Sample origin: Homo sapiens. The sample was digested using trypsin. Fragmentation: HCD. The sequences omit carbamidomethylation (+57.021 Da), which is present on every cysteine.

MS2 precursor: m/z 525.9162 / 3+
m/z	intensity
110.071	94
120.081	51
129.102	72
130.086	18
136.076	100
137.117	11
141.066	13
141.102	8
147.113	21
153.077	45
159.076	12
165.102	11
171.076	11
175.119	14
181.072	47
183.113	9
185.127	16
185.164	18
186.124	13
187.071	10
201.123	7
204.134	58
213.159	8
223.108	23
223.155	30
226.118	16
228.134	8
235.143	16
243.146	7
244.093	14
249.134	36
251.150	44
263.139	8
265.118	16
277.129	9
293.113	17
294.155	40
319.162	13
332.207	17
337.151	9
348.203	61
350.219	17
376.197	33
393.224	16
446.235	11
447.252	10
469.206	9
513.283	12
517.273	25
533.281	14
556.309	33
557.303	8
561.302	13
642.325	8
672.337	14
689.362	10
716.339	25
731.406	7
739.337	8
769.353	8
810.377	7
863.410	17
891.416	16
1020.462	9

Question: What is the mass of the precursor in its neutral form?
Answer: The neutral mass is 1574.727 Da, from (m/z − 1.00728) × 3.

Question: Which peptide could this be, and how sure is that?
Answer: [Carbamyl]-HLVYESDQNKDGK (confidence 0.99)

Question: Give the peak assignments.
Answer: [(136.076, "imm Y"), (110.071, "imm H"), (129.102, "y1-H2O"), (204.134, "y2"), (181.072, "b1"), (153.077, "a1"), (294.155, "b2"), (147.113, "y1"), (130.086, "y1-NH3"), (891.416, "y8"), (393.224, "b3"), (672.337, "y6-NH3"), (319.162, "y3"), (186.124, "y2-H2O"), (561.302, "y5"), (689.362, "y6"), (447.252, "y4"), (1020.462, "y9")]